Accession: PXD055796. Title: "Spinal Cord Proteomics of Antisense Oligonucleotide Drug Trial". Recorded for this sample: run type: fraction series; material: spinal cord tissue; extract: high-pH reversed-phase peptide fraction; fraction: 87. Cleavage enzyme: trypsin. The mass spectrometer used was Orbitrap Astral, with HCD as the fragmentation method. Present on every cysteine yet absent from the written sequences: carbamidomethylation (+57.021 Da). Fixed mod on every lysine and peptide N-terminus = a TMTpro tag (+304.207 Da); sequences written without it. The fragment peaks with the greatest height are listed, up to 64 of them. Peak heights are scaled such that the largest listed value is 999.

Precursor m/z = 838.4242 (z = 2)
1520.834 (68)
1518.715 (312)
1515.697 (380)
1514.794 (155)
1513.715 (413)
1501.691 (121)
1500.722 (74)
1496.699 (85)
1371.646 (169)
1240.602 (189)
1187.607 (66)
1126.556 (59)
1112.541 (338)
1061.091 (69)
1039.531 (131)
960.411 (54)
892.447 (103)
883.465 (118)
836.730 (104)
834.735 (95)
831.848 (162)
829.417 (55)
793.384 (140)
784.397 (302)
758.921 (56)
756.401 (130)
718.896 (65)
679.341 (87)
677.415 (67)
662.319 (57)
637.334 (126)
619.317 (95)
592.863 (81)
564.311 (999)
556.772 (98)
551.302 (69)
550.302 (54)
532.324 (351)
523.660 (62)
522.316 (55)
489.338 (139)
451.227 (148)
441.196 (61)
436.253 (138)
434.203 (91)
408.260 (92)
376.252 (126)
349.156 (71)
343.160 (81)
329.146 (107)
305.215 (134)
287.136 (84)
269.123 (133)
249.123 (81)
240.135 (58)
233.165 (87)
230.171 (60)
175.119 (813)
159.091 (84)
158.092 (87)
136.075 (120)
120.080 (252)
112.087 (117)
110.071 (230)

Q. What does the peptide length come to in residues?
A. 11 amino acid residues.

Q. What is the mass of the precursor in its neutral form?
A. It comes to 1674.834 Da, via (m/z − 1.00728) × 2.

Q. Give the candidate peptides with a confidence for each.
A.
#1 MNSFVNDIFER - 99%

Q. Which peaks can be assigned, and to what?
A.
ion	m/z
immonium R-NH3	112.09
immonium F	120.08
y1-NH3	158.09
y1	175.12
y2-NH3	287.14
tag ion	305.22
int VND	329.15
int NDI	343.16
a1	408.26
y3-NH3	434.20
b1	436.25
y3	451.23
b2	550.30
y4	564.31
b3-H2O	619.32
b3	637.33
y5-NH3	662.32
y5	679.34
a4	756.40
b4	784.40
y6	793.38
precursor-H2O++	829.42
b5	883.47
y7	892.45
y8	1039.53
b7	1112.54
y9	1126.56
y10	1240.60